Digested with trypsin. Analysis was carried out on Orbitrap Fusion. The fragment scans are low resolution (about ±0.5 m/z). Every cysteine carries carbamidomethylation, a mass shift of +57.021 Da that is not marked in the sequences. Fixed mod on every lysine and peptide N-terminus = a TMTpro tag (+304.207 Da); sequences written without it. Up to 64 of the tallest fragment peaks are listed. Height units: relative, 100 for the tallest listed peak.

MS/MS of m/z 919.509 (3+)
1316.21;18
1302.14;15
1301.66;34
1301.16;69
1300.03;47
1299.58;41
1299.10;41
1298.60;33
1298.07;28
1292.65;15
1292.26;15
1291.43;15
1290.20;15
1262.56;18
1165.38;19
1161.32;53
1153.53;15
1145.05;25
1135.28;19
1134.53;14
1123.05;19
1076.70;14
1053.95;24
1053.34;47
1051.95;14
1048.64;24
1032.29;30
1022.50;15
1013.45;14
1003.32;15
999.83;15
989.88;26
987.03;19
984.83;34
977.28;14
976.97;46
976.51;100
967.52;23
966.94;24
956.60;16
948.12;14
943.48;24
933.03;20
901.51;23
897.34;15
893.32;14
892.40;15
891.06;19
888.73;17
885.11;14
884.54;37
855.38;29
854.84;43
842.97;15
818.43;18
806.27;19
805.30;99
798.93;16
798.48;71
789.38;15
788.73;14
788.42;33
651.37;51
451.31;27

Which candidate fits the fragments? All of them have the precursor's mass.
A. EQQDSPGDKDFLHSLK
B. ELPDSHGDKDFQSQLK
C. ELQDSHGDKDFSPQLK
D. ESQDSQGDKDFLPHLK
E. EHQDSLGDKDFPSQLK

Option A. b and y ions matched to peaks: 17 for A, 4 for B, 4 for C, 3 for D and 4 for E.

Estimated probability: 0.99
Fragment ions: y(1)+ 451.31, y(3)+ 651.37, y(4)+ 788.42, y(5)+ 901.51, y(6)+ 1048.64, y(8)++ 798.48, y(10)++ 884.54, y(11)++ 933.03, y(12)++ 976.51, b(4)+ 805.30, b(5)+ 892.40, b(10)++ 854.84, b(12)++ 984.83, b(13)++ 1053.34, b(4)+ isotope 806.27